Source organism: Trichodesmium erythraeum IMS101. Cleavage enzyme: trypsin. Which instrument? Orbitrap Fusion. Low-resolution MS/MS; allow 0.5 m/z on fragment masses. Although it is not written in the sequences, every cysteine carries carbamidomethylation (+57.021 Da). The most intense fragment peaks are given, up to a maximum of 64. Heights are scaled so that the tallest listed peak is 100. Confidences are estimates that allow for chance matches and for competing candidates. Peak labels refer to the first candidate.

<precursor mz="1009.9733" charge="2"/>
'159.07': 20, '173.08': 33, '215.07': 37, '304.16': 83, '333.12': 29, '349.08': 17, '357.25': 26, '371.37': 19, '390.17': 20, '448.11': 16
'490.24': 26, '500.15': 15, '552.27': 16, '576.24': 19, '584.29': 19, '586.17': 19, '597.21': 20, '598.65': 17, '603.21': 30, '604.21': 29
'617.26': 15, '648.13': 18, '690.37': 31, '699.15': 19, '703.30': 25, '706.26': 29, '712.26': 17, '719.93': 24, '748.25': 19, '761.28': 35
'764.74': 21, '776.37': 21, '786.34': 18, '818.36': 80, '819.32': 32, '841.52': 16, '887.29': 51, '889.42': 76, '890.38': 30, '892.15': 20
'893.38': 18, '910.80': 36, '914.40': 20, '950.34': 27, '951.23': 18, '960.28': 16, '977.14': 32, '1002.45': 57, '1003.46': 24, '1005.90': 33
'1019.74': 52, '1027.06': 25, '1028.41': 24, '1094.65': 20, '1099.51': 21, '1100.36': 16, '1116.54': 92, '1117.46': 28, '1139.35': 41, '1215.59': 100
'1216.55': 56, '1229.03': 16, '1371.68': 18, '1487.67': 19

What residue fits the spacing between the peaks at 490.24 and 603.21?
The distance between the peaks is 112.97, which fits the residue mass of leucine or isoleucine (L/I), 113.08.

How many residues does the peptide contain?
It has 20 residues.

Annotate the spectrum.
{"304.16": "y2+", "490.24": "y4+", "603.21": "y5+", "690.37": "y6+", "761.28": "y7+", "818.36": "y8+", "889.42": "y9+", "1002.45": "y10+", "1116.54": "y11+", "1215.59": "y12+", "1371.68": "y14+", "648.13": "b6+", "586.17": "y5-NH3+", "1099.51": "y11-NH3+", "786.34": "b8-H2O+", "173.08": "a2+", "776.37": "a8+", "819.32": "y8+ isotope", "890.38": "y9+ isotope", "1003.46": "y10+ isotope", "1100.36": "y11-NH3+ isotope", "1117.46": "y11+ isotope", "1216.55": "y12+ isotope"}

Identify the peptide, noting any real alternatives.
SIDGCDGVVNLAGASIADER, probability 0.99

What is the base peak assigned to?
m/z 1215.59 is y12+: the last 12 residues (VNLAGASIADER), charge 1+.

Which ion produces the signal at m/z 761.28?
The m/z 761.28 peak is y7+, meaning the last 7 residues (ASIADER), charge 1+.